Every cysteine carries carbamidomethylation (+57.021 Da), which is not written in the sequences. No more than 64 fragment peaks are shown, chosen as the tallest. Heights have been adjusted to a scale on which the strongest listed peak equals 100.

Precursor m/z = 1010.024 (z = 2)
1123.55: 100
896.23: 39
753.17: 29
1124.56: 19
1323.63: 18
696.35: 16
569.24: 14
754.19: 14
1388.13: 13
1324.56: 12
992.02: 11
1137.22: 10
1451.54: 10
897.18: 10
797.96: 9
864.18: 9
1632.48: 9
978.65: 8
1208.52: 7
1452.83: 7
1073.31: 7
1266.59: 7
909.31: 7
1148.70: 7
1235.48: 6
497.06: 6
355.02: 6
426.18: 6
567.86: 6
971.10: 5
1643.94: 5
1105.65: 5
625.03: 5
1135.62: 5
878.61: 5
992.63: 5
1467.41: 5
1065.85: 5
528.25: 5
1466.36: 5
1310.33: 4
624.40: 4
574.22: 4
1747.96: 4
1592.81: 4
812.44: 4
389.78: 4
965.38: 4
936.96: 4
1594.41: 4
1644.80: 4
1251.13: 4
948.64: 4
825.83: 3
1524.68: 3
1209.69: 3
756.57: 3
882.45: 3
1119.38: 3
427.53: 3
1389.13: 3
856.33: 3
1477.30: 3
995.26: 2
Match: EETHQKEIKALYTATEK
Confidence in the match: secure, 99%
Lower-ranked matches: none found
Modifications: none
Formula: C88H143N23O31
Calculated monoisotopic mass: 2018.0320 Da
Cleavages seen: 6 of 16
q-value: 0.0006
Protein match: CAP-Gly domain-containing linker protein 1 (CLIP1, P30622)
Protein positions: 581-597
Stretches of unproven order: E1-H4, A10-K17
Peak identities:
y8	896.23
y10	1137.22
y10 2+	569.24
y11	1266.59
b4	497.06
b5	625.03
b6	753.17
b8	995.26
b9	1123.55
y10-H2O	1119.38
b7-H2O	864.18
b6 iso1	754.19
y8 iso1	897.18
b9 iso1	1124.56

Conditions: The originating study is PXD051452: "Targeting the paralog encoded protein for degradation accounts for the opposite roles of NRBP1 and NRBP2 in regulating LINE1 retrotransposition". The sample material stems from Homo sapiens. Conditions of this sample: strain: MCF-7; material: cells; extract: immunoprecipitate, in-gel trypsin digest. The proteins were cleaved with trypsin. Fragments were measured at unit resolution, so match them within 0.5 m/z.